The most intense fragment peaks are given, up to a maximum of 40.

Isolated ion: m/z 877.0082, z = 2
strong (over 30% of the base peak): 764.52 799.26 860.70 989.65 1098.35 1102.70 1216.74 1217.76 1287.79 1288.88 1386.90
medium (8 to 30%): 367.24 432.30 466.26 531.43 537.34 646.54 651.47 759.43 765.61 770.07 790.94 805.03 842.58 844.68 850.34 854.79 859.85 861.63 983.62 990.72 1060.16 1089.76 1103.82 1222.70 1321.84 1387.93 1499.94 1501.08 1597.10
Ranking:
1. [Carbamidomethyl]-VPIVANLETLDVTALK (prob. 90%)
Elemental formula: C79H137N19O25
Theoretical neutral mass: 1752.0033 Da
Precursor error: -0.8 ppm
Share of listed intensity explained: 86%
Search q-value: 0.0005
Stretches of unproven order: T13-K16
Ion assignments: 367.24 [b3]; 432.30 [y4]; 466.26 [b4]; 531.43 [y5]; 537.34 [b5]; 646.54 [y6]; 651.47 [b6]; 759.43 [y7]; 764.52 [b7]; 765.61 [b7 13C]; 799.26 [y15++]; 842.58 [y8-H2O]; 860.70 [y8]; 861.63 [y8 13C]; 989.65 [y9]; 990.72 [y9 13C]; 1089.76 [b10-H2O]; 1102.70 [y10]; 1103.82 [y10 13C]; 1216.74 [y11]; 1217.76 [y11 13C]; 1222.70 [b11]; 1287.79 [y12]; 1288.88 [y12 13C]; 1321.84 [b12]; 1386.90 [y13]; 1387.93 [y13 13C]; 1499.94 [y14]; 1501.08 [y14 13C]; 1597.10 [y15]

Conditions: Sample: Staphylococcus aureus subsp. aureus str. Newman. Conditions of this sample: strain: Newman; material: cells; medium: chemically defined medium without methionine; treatment: methionine addition after methionine deprivation; dose: 10 mM methionine; time: 60 min after methionine addition; method: Orbitrap Elite, label-free. Proteins were subjected to digestion with trypsin. The peptide ions were fragmented by CID. Low-resolution MS/MS; allow 0.5 m/z on fragment masses.